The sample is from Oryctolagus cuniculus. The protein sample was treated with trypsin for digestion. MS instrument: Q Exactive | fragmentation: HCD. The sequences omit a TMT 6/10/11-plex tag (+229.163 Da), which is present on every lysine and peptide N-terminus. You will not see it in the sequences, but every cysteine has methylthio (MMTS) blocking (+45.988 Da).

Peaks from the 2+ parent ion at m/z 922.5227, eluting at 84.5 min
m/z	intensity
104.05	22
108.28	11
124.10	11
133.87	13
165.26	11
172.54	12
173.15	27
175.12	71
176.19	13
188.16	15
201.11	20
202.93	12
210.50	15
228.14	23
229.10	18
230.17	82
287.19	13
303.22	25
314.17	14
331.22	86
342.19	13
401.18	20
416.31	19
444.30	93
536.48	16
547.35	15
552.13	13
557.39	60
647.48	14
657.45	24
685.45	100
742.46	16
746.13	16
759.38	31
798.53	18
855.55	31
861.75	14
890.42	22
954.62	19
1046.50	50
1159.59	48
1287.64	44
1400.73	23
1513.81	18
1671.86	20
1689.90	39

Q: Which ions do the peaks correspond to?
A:
175.12: y_1
759.38: y_6
890.42: y_7
1046.50: y_9
1159.59: y_10
1287.64: y_11
1400.73: y_12
1513.81: y_13
331.22: b_1
444.30: b_2
557.39: b_3
685.45: b_4
798.53: b_5
855.55: b_6
954.62: b_7
401.18: y_3-NH3
303.22: a_1
416.31: a_2
657.45: a_4
201.11: MP-CO internal
229.10: MP internal
104.05: imm(M)
230.17: cleaved tag

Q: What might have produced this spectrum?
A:
#1 TLLQIGVMPMLNER: confident

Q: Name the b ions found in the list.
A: b1, b2, b3, b4, b5, b6 and b7.

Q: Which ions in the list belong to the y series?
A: y1, y6, y7, y9, y10, y11, y12 and y13.